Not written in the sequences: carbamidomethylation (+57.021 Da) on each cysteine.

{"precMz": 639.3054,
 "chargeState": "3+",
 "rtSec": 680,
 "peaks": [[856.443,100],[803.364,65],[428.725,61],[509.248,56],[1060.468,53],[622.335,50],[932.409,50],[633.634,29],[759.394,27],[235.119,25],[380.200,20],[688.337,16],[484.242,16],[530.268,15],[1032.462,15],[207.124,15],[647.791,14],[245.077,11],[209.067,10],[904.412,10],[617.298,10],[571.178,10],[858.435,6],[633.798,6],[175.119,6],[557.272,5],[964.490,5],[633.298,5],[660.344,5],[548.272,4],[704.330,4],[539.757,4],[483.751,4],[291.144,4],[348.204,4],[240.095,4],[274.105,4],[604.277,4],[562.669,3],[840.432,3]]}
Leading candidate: RNSATSADEQPHIGNYR
Conf.: secure
Modified residues: none; Formula: C78H122N28O29; Theoretical neutral mass: 1914.8933 Da; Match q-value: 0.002; Protein match: Serine/threonine-protein kinase MARK2 (MARK2, Q7KZI7); Taxon: Homo sapiens; Measured neutral mass: 1914.894 Da; Termini: one end was not made by the enzyme; Residues whose order the peaks leave open: R1-T5, G14-Y16
Annotation:
y1+: 175.119
int PH-CO: 207.124
int PH: 235.119
int DE: 245.077
int SAD: 274.105
int PHI: 348.204
y6++: 380.200
y7++: 428.725
y8-NH3++: 484.242
y4+: 509.248
b5+: 530.268
y9-H2O++: 548.272
y9++: 557.272
b6+: 617.298
y5+: 622.335
p-H2O+++: 633.298
p-NH3+++: 633.634
b12++: 647.791
a7+: 660.344
b7+: 688.337
b13++: 704.330
y6+: 759.394
b8+: 803.364
y7+: 856.443
a9+: 904.412
b9+: 932.409
b10+: 1060.468

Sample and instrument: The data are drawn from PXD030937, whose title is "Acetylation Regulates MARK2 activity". Derived from Homo sapiens. Conditions of this sample: strain: 293A; material: immunopurified MARK2 gel band from transfected cells; genotype: MARK2-K82R (kinase inactive) overexpression. Enzymatic digestion was performed using trypsin. Spectra were acquired by HCD fragmentation; the instrument was Q Exactive HF.